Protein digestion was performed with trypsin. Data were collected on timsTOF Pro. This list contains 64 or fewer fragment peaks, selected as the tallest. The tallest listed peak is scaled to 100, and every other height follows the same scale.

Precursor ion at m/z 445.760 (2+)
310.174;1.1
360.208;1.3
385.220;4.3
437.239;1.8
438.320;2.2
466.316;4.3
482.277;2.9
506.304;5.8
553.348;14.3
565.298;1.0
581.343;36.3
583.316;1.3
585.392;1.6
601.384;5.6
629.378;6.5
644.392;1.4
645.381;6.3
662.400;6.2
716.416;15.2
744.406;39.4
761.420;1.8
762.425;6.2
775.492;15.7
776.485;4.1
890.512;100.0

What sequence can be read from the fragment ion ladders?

With a charge of 2+, the precursor at m/z 445.760 amounts to 889.505 Da as a neutral molecule.

Starting from water plus a proton (19.018), the y series reads from the C-terminus:
y2 310.174: +291.156 = a gap (could be K + Y, in either order)
y4 506.304: +196.130 = a gap (could be P + V, in either order)
y5 662.400: +156.096 = R
y6 775.492: +113.092 = L/I
Whole peptide (MH+) minus the last y ion: 115.02 = D

The b series goes from the N-terminus, and its starting value is a proton (1.007):
b ion 385.220: +384.213 = an unread stretch
b ion 482.277: +97.057 = P
b ion 581.343: +99.066 = V
b ion 744.406: +163.063 = Y
Last b ion to MH+ minus water: 128.10 = K

Matched to DIRPVYK, 889.502 Da calc. Note that the steps do not separate L from I.

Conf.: 0.99
Ion assignments:
parent	890.512
b6	744.406
b5	581.343
y6	775.492
a6	716.416
a5	553.348
y5-NH3	645.381
y5	662.400
y4	506.304
b3	385.220
int. IRPV	466.316
b4	482.277
parent-NH3++	437.239
y2	310.174